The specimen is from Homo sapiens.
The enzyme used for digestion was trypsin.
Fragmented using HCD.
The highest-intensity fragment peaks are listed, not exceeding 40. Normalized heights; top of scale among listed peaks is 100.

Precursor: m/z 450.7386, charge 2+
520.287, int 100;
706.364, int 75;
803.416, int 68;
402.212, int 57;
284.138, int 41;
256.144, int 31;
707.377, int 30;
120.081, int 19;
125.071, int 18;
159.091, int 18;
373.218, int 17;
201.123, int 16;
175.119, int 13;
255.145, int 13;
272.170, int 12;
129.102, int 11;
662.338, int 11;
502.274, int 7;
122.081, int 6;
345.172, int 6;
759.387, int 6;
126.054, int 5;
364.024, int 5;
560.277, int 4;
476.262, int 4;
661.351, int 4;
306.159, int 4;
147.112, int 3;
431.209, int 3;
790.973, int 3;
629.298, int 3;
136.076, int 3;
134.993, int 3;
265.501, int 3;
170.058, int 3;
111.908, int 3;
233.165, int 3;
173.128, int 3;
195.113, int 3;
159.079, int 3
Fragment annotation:
y1 +R	175.119
y2 +P	272.170
y3 +T	373.218
y4 +F	520.287
y5 +W	706.364
y6 +P	803.416
y6++	402.212
b2 +PP	195.113
y2-NH3	255.145
y4-H2O	502.274
y5-NH3++	345.172
internal PW-CO	256.144
internal PW	284.138
internal PWF	431.209
Imm-F	120.081
Imm-W	159.091
Candidates, best first:
* PPWFTPR	almost certain, 99%
Calculated mass: 899.4654 Da
Matched intensity: 76%
Backbone bonds with an ion: 6 of 6
Protein: Ubiquitin carboxyl-terminal hydrolase 38 (USP38, Q8NB14)
Position in protein: 514-520
Organism: Homo sapiens